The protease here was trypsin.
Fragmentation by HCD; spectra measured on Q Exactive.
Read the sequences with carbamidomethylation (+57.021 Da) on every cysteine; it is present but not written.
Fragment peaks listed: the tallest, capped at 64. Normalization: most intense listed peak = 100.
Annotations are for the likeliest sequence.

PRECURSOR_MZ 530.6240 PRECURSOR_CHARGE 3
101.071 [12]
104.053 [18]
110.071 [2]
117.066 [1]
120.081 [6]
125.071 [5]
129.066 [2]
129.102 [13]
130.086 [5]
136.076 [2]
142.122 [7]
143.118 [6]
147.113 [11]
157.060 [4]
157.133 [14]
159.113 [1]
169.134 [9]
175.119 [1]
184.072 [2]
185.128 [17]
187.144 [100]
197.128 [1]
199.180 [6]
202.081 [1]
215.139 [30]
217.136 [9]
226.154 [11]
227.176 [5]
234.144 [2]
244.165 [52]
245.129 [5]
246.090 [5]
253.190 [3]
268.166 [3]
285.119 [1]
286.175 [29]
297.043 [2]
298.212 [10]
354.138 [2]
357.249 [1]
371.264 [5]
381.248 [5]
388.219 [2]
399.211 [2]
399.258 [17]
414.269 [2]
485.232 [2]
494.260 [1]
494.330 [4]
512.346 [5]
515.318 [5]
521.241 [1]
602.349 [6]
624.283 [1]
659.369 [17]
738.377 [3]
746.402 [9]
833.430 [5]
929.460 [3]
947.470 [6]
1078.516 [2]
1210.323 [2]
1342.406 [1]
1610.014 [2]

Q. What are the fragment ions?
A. 104.053 [immonium M]; 129.102 [y1-H2O]; 130.086 [y1-NH3]; 147.113 [y1]; 157.133 [internal IA-CO]; 184.072 [internal NS-H2O]; 185.128 [internal IA]; 187.144 [a2]; 197.128 [b2-H2O]; 199.180 [internal LI-CO]; 202.081 [internal NS]; 215.139 [b2]; 217.136 [internal IM-CO]; 226.154 [y2-H2O]; 227.176 [internal LI]; 244.165 [y2]; 245.129 [internal IM]; 246.090 [internal MN]; 268.166 [b3-H2O]; 286.175 [b3]; 298.212 [internal IAL]; 357.249 [y3]; 371.264 [a4]; 381.248 [b4-H2O]; 399.258 [b4]; 414.269 [y4]; 494.330 [b5-H2O]; 512.346 [b5]; 515.318 [y5]; 602.349 [y6]; 659.369 [y7]; 746.402 [y8]; 833.430 [y9]; 929.460 [y10-H2O]; 947.470 [y10]; 1078.516 [y11]

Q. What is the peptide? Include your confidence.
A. TIALIMNSSGSTGLPK (very strong)

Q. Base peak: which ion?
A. The ion at m/z 187.144 is a2, corresponding to the first 2 residues (TI), charge 1+, minus CO.

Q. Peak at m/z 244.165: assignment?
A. m/z 244.165 corresponds to y2, i.e. the last 2 residues (PK), charge 1+.